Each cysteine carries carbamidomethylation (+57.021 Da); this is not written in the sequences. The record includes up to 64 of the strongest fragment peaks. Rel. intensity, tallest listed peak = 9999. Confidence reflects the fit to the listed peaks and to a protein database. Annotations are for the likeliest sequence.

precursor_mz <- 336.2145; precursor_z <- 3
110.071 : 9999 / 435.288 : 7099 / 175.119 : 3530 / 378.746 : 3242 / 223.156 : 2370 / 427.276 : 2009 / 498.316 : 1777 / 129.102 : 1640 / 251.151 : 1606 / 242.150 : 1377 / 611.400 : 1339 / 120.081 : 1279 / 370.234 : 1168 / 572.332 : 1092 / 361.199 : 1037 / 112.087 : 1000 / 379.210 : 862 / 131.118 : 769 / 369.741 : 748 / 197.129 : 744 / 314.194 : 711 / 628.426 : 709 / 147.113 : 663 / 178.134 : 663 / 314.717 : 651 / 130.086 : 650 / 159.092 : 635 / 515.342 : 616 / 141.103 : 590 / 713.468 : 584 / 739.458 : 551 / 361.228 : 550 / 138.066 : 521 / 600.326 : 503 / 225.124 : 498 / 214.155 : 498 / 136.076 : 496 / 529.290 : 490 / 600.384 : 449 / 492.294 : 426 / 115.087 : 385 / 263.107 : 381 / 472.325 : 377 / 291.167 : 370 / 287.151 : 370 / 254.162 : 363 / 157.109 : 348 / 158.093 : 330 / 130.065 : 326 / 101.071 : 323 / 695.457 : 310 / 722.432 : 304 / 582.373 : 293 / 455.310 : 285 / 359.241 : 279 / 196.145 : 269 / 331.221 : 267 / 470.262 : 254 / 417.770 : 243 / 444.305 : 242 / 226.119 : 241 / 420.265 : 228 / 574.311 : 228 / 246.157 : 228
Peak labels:
immonium Q	101.071
immonium H	110.071
immonium R-NH3	112.087
y1-H2O	157.109
y1-NH3	158.093
y1	175.119
internal LQ-CO	214.155
a2	223.156
internal LQ	242.150
y2	246.157
b2	251.151
y5 2+	314.717
b3-H2O	361.199
y6-NH3 2+	370.234
y6 2+	378.746
b3	379.210
y7 2+	435.288
b4	492.294
y4-NH3	498.316
y4	515.342
y5-NH3	611.400
y5	628.426
y6-NH3	739.458
Top hit: HLQLLRAR, 75%

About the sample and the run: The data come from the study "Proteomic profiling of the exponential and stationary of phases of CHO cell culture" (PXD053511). Origin (species): Cricetulus griseus. Cells treated briefly with cycloheximide, pelleted, RIPA lysis with sonication, semi-automated SP3 tryptic digestion; nano-LC C18 (50 cm PepMap) 140 min gradient, Orbitrap Eclipse positive-mode DDA with HCD, Orbitrap MS2. Recorded for this sample: strain: CHO-K1GS (non-antibody producing); material: cell pellet; medium: CD FortiCHO with 4 mM L-glutamine; treatment: cycloheximide before harvest; dose: 100 µg/ml for 5 min; time: 96 h (exponential phase). The proteins had been digested by trypsin. Instrument: Orbitrap Eclipse; fragmentation: HCD.